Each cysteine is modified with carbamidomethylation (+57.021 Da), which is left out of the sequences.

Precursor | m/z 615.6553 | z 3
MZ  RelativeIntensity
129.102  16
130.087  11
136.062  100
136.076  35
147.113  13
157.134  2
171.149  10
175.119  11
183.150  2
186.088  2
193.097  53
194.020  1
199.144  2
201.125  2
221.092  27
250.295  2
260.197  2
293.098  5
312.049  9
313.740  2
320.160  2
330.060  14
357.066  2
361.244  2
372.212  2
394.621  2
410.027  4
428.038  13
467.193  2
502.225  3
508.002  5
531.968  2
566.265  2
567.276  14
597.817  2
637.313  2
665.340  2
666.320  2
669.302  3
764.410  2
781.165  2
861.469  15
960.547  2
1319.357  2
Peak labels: 147.113 y1, 260.197 y2, 361.244 y3, 861.469 y8, 221.092 b2, 320.160 b3, 129.102 y1-18, 130.087 y1-17, 193.097 a2, 136.076 imm Y
First choice: GYVVTNNHVVDNATTIK
Assignment confidence: 0.90
Formula: C80H129N23O27; Monoisotopic mass: 1843.9428 Da; Intensity explained: 43%; Bonds covered: 6 of 16; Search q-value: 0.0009; Neutral mass: 1843.944 Da; Residues the ladder does not order: G1-Y2, V4-V9, V10-T14

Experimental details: Cleavage enzyme: trypsin.